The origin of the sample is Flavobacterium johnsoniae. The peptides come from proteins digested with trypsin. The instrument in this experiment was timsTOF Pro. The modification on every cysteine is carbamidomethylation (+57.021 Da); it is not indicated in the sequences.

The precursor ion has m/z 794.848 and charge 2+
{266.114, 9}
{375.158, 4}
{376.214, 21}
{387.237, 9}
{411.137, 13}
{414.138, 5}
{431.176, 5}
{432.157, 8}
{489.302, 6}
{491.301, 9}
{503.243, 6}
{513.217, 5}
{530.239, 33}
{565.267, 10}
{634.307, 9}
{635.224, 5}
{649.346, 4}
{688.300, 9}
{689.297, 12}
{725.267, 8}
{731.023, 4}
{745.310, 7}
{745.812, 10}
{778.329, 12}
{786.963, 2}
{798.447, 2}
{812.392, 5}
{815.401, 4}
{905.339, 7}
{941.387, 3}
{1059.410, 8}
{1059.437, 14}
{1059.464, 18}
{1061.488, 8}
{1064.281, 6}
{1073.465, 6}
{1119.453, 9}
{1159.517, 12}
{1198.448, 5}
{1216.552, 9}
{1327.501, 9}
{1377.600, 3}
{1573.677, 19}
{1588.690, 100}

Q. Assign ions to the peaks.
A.
| m/z | ion |
|---|---|
| 376.21 | y3 |
| 489.30 | y4 |
| 649.35 | y5 |
| 812.39 | y6 |
| 1059.46 | y8 |
| 688.30 | y11++ |
| 745.31 | y12++ |
| 431.18 | b4 |
| 530.24 | b5 |
| 414.14 | b4-NH3 |
| 513.22 | b5-NH3 |
| 1588.69 | prec |
| 745.81 | y12++ 13C |

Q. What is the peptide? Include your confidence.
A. VNCGVCSYCITQK
Confidence: 99%

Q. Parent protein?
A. ATP-dependent DNA helicase RecQ (SAMN05444388_103119, A0A1M5KKP0), residues 556 to 568.